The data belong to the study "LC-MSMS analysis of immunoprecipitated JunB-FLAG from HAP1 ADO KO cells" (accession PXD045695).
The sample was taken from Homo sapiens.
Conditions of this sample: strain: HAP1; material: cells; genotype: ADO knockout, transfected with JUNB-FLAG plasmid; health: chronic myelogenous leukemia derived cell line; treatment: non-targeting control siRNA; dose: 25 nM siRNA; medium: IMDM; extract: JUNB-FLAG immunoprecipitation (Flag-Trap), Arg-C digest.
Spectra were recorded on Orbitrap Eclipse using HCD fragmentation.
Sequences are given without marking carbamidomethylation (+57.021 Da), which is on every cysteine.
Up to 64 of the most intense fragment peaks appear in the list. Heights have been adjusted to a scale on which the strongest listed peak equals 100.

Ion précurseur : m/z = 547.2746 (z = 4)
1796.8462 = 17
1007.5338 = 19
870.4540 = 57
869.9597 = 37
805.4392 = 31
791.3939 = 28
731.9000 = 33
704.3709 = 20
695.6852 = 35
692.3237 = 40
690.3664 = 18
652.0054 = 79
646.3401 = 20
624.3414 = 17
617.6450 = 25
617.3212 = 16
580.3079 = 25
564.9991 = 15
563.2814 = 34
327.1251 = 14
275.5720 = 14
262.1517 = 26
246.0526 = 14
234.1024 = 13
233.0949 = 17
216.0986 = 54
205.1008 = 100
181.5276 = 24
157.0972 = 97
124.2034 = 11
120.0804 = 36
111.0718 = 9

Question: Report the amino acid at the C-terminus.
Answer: R = arginine.

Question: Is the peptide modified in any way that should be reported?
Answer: No.

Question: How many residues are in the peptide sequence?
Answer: 19 residues.

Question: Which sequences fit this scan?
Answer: TMSQEFSKLQSKVETAESR
Match confidence: 99%

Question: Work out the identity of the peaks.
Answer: 120.0804: immonium F; 205.1008: a2; 216.0986: internal SQ; 233.0949: b2; 262.1517: y2; 563.2814: y5; 580.3079: y15^3; 624.3414: y11^2; 652.0054: y17^3; 692.3237: y6; 695.6852: y18^3; 731.9000: y13^2; 791.3939: y7; 805.4392: y14^2; 869.9597: y15^2; 870.4540: y15^2 13C

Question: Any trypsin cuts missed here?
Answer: n = 2; after K8 and K12.